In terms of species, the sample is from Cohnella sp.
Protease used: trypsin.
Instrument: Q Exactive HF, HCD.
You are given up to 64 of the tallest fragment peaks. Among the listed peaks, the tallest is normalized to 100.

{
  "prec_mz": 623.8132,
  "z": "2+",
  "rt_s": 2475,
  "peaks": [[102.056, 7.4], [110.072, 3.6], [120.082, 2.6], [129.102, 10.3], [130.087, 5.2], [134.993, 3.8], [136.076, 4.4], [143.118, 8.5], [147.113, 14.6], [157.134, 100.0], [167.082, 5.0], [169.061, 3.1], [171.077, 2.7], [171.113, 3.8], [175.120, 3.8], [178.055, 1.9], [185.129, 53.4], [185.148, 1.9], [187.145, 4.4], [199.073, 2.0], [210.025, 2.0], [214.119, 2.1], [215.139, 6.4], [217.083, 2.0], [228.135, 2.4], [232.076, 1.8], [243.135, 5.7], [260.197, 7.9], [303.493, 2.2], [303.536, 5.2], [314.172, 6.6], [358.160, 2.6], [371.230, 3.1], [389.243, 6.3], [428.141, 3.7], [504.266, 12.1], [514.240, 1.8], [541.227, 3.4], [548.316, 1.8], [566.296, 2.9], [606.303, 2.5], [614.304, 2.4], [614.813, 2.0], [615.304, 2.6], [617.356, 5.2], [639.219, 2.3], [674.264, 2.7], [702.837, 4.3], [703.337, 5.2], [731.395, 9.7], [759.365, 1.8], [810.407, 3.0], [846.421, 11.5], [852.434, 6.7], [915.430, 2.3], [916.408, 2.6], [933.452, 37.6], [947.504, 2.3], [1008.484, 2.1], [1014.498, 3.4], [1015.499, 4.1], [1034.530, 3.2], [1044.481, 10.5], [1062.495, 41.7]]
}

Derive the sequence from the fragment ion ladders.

Precursor neutral mass is 1245.612 Da (m/z 623.8132, charge state 2+).

From the C-terminus, the y series, with water plus one proton (19.018) as its origin:
y1 147.113: +128.095 = K
y2 260.197: +113.084 = L/I
y3 389.243: +129.046 = E
y4 504.266: +115.023 = D
y5 617.356: +113.090 = L/I
y6 731.395: +114.039 = N
y7 846.421: +115.026 = D
y8 933.452: +87.031 = S
y9 1062.495: +129.043 = E
The gap from the last y ion to the whole peptide (MH+) is 184.12, which corresponds to possibly A + L/I

b series, N-terminal residue first, counted from a proton (1.007):
b2 185.129: +184.122 = possibly A + L/I
b3 314.172: +129.043 = E

Reading, N- to C-terminus: <gap 184.122>ESDNLDELK (unresolved stretches are given as masses). I and L are not distinguished.

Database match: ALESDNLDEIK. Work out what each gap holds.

AL accounts for the 184.122 gap (calc. 184.121).
Calculated mass 1245.609 Da; observed 1245.612 Da.

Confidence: very high
Ion assignments:
  147.113 y1
  260.197 y2
  389.243 y3
  504.266 y4
  617.356 y5
  731.395 y6
  846.421 y7
  933.452 y8
  1062.495 y9
  185.129 b2
  314.172 b3
  129.102 y1-H2O
  130.087 y1-NH3
  371.230 y3-H2O
  1044.481 y9-H2O
  157.134 a2
  614.813 precursor-H2O 2+
  615.304 precursor-NH3 2+
  199.073 internal ES-H2O
  215.139 internal LE-CO
  217.083 internal ES
  228.135 internal NL
  243.135 internal LE
  358.160 internal LDE
  102.056 Imm-E